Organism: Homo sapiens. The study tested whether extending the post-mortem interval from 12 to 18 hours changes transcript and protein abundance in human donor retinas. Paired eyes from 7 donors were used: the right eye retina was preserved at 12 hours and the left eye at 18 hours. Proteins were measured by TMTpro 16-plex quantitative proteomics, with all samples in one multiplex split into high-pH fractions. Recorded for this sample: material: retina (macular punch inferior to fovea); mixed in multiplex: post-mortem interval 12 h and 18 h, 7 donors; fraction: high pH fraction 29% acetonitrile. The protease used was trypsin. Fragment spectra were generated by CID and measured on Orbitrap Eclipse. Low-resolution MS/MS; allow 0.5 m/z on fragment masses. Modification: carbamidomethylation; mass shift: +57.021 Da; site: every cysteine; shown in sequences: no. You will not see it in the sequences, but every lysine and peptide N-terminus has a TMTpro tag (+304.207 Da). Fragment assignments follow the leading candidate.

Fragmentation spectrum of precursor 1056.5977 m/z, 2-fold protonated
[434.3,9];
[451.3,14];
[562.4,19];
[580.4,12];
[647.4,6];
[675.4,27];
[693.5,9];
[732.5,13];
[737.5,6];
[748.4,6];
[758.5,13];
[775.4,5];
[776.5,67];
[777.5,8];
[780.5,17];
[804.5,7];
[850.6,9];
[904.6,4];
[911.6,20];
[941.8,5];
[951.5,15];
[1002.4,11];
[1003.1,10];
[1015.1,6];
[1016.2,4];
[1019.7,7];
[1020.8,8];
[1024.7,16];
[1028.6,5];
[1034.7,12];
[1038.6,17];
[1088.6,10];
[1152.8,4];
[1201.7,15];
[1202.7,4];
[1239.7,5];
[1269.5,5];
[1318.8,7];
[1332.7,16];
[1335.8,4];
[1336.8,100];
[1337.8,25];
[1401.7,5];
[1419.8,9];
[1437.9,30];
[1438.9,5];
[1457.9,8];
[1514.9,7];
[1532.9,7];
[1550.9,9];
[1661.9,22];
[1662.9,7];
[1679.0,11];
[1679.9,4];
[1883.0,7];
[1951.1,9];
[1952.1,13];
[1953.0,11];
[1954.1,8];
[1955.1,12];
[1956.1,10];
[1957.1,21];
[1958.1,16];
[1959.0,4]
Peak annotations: 434.3 is b1 | 451.3 is y1 | 562.4 is b2 | 580.4 is y2 | 647.4 is a3 | 675.4 is b3 | 693.5 is y3 | 748.4 is a4 | 758.5 is b4-18 | 776.5 is b4 | 777.5 is b4+i | 780.5 is y4 | 911.6 is y5 | 1024.7 is y6 | 1088.6 is b7 | 1152.8 is y7 | 1201.7 is b8 | 1202.7 is b8+i | 1239.7 is y8 | 1318.8 is y9-18 | 1332.7 is b9 | 1336.8 is y9 | 1337.8 is y9+i | 1401.7 is b10-18 | 1419.8 is b10 or y10-18 | 1437.9 is y10 | 1438.9 is y10+i | 1514.9 is b11-18 | 1550.9 is y11 | 1661.9 is b12 | 1662.9 is b12+i | 1679.0 is y12 | 1679.9 is y12+i
Ranking:
* EQLTPSQIMSLEK, very high
Precursor mass error: +0.7 ppm | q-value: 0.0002 | Protein match: Transcription factor A, mitochondrial (TFAM, Q00059) | Position in protein: 119-131 | Species: Homo sapiens | Order not fixed by the main ion series: none